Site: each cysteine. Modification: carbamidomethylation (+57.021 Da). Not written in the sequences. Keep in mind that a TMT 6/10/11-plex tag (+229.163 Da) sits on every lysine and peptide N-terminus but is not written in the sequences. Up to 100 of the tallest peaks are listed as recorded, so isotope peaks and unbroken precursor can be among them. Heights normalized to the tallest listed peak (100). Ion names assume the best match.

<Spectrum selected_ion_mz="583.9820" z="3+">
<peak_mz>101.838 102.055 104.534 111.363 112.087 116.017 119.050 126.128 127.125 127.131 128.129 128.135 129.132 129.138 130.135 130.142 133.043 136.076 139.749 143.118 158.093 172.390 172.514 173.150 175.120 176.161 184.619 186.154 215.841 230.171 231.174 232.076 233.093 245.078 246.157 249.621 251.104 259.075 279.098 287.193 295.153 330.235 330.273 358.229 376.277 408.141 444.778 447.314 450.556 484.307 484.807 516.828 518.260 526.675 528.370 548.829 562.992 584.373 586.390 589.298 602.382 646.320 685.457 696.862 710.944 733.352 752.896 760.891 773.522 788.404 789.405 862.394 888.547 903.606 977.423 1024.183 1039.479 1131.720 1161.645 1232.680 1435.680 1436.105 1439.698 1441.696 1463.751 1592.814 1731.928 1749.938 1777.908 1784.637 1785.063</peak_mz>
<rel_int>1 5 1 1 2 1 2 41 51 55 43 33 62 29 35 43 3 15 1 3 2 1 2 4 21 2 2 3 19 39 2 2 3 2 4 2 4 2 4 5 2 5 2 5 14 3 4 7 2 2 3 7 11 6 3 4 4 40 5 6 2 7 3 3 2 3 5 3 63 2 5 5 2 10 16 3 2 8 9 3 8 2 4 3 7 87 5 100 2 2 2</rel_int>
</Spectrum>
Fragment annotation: y1 +R at 175.120 | y2 +A at 246.157 | y5 +AVK at 773.522 | y6 +D at 888.547 | y6^2 at 444.778 | y9 +GSE at 1161.645 | y10 +A at 1232.680 | y11^2 +C at 696.862 | y12 +A at 1463.751 | b1 +G at 287.193 | b2 +A at 358.229 | b3 +C at 518.260 | b4 +A at 589.298 | b5 +G at 646.320 | b6 +S at 733.352 | b7 +E at 862.394 | b8 +D at 977.423 | b11^2 +AVK at 752.896 | y1-17 at 158.093 | y3-17 at 586.390 | y4-17 at 685.457 | a2 at 330.235 | parent at 1749.938 | int AVK at 528.370 | immonium E at 102.055 | immonium R-17 at 112.087 | immonium C(cam) at 133.043 | cleaved tag at 230.171 | tag reporter at 126.128 | tag reporter at 127.125 | tag reporter at 127.131 | tag reporter at 128.129 | tag reporter at 128.135 | tag reporter at 129.132 | tag reporter at 129.138 | tag reporter at 130.135 | tag reporter at 130.142 | cleaved tag iso1 at 231.174
Sequence: GACAGSEDAVKAR, 99%
Elemental formula: C66[13C]8H126N20[15N]2O24S | Calculated monoisotopic mass: 1748.9245 Da | Precursor error: -0.2 ppm | Backbone bonds with an ion: 10 of 12 | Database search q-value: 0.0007 | Species: Homo sapiens | Order not fixed by the main ion series: A9-K11

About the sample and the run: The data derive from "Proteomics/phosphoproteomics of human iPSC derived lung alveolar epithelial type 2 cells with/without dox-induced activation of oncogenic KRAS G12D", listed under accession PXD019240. Sample origin: Homo sapiens. Conditions of this sample: strain: iPSC line with NKX2-1 GFP and SFTPC tdTomato reporters; material: iPSC-derived alveolar epithelial type 2 cells; genotype: doxycycline-inducible KRAS G12D in AAVS1; extract: whole proteome; tmt mix: doxycycline vs vehicle. The proteins underwent trypsin digestion. Run on Q Exactive HF-X. Fragment m/z values are singly charged equivalents where a charge could be assigned, and as recorded otherwise.